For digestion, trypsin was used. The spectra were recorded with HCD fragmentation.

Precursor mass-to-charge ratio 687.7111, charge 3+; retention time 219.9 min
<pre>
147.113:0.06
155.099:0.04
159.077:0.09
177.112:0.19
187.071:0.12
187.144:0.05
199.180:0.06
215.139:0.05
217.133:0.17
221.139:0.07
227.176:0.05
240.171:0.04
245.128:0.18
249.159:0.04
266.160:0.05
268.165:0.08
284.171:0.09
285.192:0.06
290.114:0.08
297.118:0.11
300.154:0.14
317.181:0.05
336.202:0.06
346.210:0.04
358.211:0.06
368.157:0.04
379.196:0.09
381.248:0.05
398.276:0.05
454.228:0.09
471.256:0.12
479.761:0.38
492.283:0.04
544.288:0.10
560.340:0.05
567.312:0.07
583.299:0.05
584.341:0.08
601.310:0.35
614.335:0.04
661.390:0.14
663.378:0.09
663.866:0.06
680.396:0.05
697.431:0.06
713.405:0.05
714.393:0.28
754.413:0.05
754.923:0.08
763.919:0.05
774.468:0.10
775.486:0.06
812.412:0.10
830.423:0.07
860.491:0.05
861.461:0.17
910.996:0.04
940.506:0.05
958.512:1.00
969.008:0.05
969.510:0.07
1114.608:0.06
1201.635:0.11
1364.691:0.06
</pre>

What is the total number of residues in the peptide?
Peptide length = 18 residues.

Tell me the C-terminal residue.
It is lysine (K).

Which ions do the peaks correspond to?
y1 at 147.113, y2 at 284.171, y4 at 544.288, y5 at 601.310, y6 at 714.393, y7 at 861.461, y8 at 958.512, y8++ at 479.761, y10 at 1114.608, y11 at 1201.635, y12 at 1364.691, b4 at 471.256, b5 at 584.341, b6 at 697.431, b7 at 860.491, y2-H2O at 266.160, b4-NH3 at 454.228, b5-NH3 at 567.312, b6-NH3 at 680.396, internal LL-CO at 199.180, internal PF-CO at 217.133, internal LL at 227.176, internal PF at 245.128, internal LGP at 268.165, internal PFL at 358.211

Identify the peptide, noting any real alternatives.
1) [Carbamyl]-DALKLLYSGVPFLGPYHK [0.90]
2) DALK[Carbamyl]LLYSGVPFLGPYHK [0.05]
Positional isomers that this scan does not fully resolve.